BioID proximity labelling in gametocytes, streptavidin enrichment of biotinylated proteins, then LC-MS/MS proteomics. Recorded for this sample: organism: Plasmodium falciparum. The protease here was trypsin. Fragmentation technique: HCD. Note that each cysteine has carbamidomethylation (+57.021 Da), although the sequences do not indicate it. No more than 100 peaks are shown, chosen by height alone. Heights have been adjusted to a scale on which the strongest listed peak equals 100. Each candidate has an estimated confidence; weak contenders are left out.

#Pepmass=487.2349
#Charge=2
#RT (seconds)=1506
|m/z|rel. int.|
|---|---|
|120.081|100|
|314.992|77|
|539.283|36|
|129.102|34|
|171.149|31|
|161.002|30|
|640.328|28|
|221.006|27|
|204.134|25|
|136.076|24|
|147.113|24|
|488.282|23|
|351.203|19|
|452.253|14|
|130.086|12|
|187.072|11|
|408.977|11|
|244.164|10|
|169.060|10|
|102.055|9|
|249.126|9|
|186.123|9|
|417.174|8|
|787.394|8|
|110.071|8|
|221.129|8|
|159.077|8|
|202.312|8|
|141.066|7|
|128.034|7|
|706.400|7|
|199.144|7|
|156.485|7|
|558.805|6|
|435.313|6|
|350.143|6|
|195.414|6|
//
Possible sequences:
1) EGFTSTFGK, confident, 99%
Chemical formula: C44H64N10O15
Neutral mass: 972.455 Da
Residues the ladder does not order: E1-G2
Fragment assignments: 102.055 [a1], 120.081 [imm F], 129.102 [y1-H2O], 130.086 [y1-NH3], 147.113 [y1], 159.077 [a2], 169.060 [b2-H2O], 186.123 [y2-H2O], 187.072 [b2], 204.134 [y2], 221.129 [int. FT-CO], 249.126 [int. FT], 351.203 [y3], 417.174 [b4-H2O], 452.253 [y4], 539.283 [y5], 640.328 [y6], 787.394 [y7]